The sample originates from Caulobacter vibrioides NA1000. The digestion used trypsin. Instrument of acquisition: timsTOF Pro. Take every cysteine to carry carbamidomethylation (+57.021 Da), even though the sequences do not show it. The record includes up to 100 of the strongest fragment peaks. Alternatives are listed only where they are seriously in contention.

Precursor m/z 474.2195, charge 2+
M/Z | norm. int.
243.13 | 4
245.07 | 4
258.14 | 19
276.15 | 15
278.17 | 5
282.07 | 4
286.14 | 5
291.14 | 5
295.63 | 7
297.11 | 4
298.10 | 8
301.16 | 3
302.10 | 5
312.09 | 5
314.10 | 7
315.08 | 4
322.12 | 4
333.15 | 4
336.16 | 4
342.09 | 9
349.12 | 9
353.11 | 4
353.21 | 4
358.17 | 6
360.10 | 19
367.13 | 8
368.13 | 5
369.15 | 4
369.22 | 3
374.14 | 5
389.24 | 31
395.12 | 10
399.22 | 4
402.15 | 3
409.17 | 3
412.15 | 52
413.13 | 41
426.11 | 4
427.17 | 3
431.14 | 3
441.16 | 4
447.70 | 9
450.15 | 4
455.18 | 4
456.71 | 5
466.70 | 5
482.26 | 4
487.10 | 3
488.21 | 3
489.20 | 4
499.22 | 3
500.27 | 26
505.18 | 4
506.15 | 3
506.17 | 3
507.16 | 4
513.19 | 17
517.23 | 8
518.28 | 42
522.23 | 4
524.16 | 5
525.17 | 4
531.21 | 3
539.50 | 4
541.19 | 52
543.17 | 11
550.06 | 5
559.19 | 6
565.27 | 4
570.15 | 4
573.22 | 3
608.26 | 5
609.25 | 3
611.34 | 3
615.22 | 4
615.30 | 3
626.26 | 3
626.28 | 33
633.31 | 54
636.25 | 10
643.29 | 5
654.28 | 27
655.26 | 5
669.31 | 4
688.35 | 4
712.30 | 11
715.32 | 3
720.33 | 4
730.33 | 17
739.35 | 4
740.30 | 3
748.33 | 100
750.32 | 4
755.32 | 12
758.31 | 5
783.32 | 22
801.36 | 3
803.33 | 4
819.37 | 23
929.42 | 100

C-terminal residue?
Lysine (K)

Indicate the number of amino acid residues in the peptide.
The peptide is 8 residues long.

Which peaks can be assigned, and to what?
y3: 389.24
y4: 518.28
y5: 633.31
y6: 748.33
y7: 819.37
b5: 559.19
y2-18: 258.14
y4-18: 500.27
y5-18: 615.30
y6-18: 730.33
y7-18: 801.36
b3-17: 298.10
b4-18: 412.15
b4-17: 413.13
b5-18: 541.19
b6-18: 654.28
b6-17: 655.26
b7-18: 783.32
internal EL: 243.13
internal DE: 245.07
internal ADD: 302.10
internal DDE-18: 342.09
internal DDE: 360.10
internal ADDE: 431.14

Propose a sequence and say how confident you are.
QADDELEK
Estimated confidence: secure
Next best: none